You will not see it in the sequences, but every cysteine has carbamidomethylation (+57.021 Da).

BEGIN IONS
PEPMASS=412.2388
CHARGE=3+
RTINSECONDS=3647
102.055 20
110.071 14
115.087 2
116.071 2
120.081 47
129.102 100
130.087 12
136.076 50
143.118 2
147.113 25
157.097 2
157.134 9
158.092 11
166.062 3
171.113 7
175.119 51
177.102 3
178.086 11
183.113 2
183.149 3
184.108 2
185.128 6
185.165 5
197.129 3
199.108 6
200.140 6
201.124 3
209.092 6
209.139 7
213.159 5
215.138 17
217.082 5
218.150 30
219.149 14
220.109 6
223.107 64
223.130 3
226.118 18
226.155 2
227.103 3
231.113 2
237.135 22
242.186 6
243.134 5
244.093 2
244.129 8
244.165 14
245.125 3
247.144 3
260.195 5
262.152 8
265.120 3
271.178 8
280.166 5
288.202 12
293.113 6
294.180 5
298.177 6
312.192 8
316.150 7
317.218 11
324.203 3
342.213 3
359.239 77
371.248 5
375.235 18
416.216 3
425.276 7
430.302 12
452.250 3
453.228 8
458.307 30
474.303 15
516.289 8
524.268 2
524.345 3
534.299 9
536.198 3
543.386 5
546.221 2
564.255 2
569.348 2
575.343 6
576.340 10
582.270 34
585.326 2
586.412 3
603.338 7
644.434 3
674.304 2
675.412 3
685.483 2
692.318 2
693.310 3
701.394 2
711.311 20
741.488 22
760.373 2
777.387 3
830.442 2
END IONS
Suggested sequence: SYDKPTILVAK
Estimated probability: 99%
Other contenders: none close
Mods: none
Formula: C57H95N13O17
Calculated mass: 1233.6969 Da
Cleavages seen: 7 of 10
Observed mass: 1233.695 Da
Residues the ladder does not order: S1-K4
Labelled peaks:
- 147.113: y1 +K
- 218.150: y2 +A
- 317.218: y3 +V
- 430.302: y4 +L
- 543.386: y5 +I
- 644.434: y6 +T
- 741.488: y7 +P
- 371.248: y7^2
- 692.318: b6
- 129.102: y1-18
- 130.087: y1-17
- 200.140: y2-18
- 201.124: y2-17
- 223.107: a2
- 294.180: int. PTI-18
- 312.192: int. PTI
- 425.276: int. PTIL
- 524.345: int. PTILV
- 136.076: imm(Y)

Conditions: Cleavage enzyme: trypsin. Acquired on Q Exactive.